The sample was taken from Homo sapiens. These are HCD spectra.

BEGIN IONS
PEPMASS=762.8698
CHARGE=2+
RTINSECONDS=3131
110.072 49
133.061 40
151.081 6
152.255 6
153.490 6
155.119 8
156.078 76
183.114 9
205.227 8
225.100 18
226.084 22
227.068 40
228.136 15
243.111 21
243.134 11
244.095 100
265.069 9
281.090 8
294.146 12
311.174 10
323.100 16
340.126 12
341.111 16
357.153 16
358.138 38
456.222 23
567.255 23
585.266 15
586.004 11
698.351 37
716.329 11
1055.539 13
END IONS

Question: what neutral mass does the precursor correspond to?
1523.725 Da. Working: subtract the proton mass 1.00728 from the m/z, then multiply by 2.

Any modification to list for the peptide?
Negative.

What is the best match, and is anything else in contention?
DQNLENLIEVNSH [confident]

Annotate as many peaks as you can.
156.078 [y(1)+], 243.111 [y(2)+], 357.153 [y(3)+], 456.222 [y(4)+], 585.266 [y(5)+], 698.351 [y(6)+], 244.095 [b(2)+], 358.138 [b(3)+], 225.100 [y(2)-H2O+], 567.255 [y(5)-H2O+], 226.084 [b(2)-H2O+], 227.068 [b(2)-NH3+], 340.126 [b(3)-H2O+], 341.111 [b(3)-NH3+], 228.136 [internal NL], 243.134 [internal LE], 110.072 [immonium H]